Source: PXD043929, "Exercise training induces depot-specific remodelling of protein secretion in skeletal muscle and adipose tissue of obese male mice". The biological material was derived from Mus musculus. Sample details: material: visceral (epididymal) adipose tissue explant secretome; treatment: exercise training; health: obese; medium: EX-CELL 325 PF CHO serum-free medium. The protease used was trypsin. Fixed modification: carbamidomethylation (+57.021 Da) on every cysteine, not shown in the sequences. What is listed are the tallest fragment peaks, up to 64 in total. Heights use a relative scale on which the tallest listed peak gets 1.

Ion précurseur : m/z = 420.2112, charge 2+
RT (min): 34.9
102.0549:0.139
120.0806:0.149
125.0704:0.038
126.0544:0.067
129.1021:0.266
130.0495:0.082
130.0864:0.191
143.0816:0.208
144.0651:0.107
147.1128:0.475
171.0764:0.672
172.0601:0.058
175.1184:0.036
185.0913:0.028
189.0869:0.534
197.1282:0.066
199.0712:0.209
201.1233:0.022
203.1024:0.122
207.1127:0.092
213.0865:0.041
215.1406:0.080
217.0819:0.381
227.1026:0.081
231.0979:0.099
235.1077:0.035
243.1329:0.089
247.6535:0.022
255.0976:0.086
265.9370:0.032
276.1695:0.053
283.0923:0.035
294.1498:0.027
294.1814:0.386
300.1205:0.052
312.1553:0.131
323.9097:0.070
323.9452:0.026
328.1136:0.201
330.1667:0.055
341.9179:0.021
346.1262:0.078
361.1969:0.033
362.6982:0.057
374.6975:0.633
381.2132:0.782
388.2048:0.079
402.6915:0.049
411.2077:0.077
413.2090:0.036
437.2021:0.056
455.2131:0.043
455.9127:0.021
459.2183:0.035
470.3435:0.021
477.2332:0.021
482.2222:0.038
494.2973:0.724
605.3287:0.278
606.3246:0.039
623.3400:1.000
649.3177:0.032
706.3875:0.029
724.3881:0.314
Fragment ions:
147.1128 y1
294.1814 y2
494.2973 y4
247.6535 y4²⁺
623.3400 y5
724.3881 y6
362.6982 y6²⁺
217.0819 b2
346.1262 b3
129.1021 y1-H2O
130.0864 y1-NH3
276.1695 y2-H2O
605.3287 y5-H2O
199.0712 b2-H2O
328.1136 b3-H2O
189.0869 a2
411.2077 p-H2O²⁺
201.1233 internal SL
203.1024 internal TE-CO
213.0865 internal TE-H2O
231.0979 internal TE
312.1553 internal ESL-H2O
330.1667 internal ESL
477.2332 internal ESLF
102.0549 E immonium
120.0806 F immonium
Candidate: DTESLFK (confidence 0.95)
Modifications: none
Theoretical neutral mass: 838.4072 Da
Error: +0.7 ppm
Explained intensity: 60%
Protein: Non-homologous end joining factor IFFO1 (Iffo1, Q8BXL9)
Organism: Mus musculus
Neutral mass: 838.408 Da